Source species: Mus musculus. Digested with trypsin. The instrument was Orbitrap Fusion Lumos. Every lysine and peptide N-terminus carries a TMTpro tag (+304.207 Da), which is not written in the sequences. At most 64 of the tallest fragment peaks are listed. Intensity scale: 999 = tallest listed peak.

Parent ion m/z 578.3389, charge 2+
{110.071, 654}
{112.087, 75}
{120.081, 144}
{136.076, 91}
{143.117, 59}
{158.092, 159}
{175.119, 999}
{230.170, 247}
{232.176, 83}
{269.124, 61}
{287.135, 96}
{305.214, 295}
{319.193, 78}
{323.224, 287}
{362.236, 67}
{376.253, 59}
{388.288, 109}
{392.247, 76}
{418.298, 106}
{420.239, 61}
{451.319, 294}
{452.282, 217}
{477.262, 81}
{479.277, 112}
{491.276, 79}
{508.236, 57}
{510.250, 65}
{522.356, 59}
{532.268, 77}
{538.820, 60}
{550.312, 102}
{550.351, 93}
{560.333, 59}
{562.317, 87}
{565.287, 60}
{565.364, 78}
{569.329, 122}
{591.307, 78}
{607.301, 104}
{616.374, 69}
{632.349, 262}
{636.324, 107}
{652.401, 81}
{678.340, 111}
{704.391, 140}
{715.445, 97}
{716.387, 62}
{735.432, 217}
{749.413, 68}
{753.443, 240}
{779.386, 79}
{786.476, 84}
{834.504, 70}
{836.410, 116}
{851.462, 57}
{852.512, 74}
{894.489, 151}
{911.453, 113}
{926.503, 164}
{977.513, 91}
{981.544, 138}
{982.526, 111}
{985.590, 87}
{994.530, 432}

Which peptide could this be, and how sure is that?
FLSTVER (98%)

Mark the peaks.
175.119 (y_1 +R) | 591.307 (y_5) | 704.391 (y_6 +L) | 452.282 (b_1 +F) | 565.364 (b_2 +L) | 652.401 (b_3 +S) | 753.443 (b_4 +T) | 852.512 (b_5 +V) | 981.544 (b_6 +E) | 158.092 (y_1-17) | 287.135 (y_2-17) | 735.432 (b_4-18) | 834.504 (b_5-18) | 569.329 (precursor-18^2) | 112.087 (imm. R-17) | 120.081 (imm. F) | 305.214 (cleaved tag)

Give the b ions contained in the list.
b1, b2, b3, b4, b5 and b6.

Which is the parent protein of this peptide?
Dynein, axonemal, heavy chain 10 (Dnah10, D3YYQ8), residues 403 to 409.

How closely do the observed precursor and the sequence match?
The theoretical m/z is 578.3383, which gives an error of +1.1 ppm.

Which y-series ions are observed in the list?
y1, y5 and y6.